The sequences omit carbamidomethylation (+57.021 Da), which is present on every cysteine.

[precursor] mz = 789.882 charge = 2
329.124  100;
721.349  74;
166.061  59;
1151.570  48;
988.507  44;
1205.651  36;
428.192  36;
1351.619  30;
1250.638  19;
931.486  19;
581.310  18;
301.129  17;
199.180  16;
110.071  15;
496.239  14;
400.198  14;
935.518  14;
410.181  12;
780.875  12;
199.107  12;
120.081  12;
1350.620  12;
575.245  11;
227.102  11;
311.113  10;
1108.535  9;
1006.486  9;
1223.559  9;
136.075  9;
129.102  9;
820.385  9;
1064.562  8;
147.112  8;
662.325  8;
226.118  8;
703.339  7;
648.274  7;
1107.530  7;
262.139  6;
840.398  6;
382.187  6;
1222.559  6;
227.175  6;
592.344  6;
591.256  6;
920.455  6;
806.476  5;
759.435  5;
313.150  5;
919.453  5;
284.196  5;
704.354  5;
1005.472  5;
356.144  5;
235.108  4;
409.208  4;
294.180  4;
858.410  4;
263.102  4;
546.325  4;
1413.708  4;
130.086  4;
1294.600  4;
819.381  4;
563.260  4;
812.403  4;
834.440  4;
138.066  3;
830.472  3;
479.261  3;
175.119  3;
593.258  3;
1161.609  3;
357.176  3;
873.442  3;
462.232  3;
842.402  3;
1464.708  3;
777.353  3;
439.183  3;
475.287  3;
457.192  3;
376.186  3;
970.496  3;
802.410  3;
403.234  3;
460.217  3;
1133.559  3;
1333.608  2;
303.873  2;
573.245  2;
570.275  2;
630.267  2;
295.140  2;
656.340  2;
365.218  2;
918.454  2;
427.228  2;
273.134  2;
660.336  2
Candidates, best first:
#1 (fo)-HYVYGPLPQSFDK (confidence 0.85)
PTMs: formylation on the N-terminus; Calculated mass: 1577.7514 Da; Explained intensity: 64%; Cleavages seen: 11 of 12; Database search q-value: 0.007; From protein: Cytochrome c oxidase subunit 4 isoform 1, mitochondrial (COX4I1, P13073); Position in protein: 123-135; Organism: Homo sapiens; Precursor neutral mass: 1577.749 Da; Residues whose order the peaks leave open: P8-Q9
Fragment matches: imm(H) at 110.071; imm(F) at 120.081; y1-H2O at 129.102; y1-NH3 at 130.086; imm(Y) at 136.075; a1 at 138.066; y1 at 147.112; b1 at 166.061; internal PQ at 226.118; internal SF at 235.108; y2 at 262.139; internal FD at 263.102; internal PQS-H2O at 295.140; a2 at 301.129; b2-H2O at 311.113; internal PQS at 313.150; b2 at 329.124; internal GPLP at 365.218; a3 at 400.198; y3 at 409.208; b3-H2O at 410.181; b3 at 428.192; internal PQSF at 460.217; y4 at 496.239; a4 at 563.260; b4-H2O at 573.245; internal PQSFD at 575.245; b4 at 591.256; b5-H2O at 630.267; b5 at 648.274; y6-H2O at 703.339; y6 at 721.349; precursor-H2O++ at 780.875; y7 at 834.440; b7-H2O at 840.398; b7 at 858.410; y8 at 931.486; y9-H2O at 970.496; y9 at 988.507; y10-H2O at 1133.559; y10 at 1151.570; y11 at 1250.638; y12 at 1413.708

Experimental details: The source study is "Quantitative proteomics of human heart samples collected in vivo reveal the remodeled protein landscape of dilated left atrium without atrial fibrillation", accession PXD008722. The sample was sourced from Homo sapiens. For digestion, trypsin was used. Fragmentation by HCD; spectra measured on Q Exactive.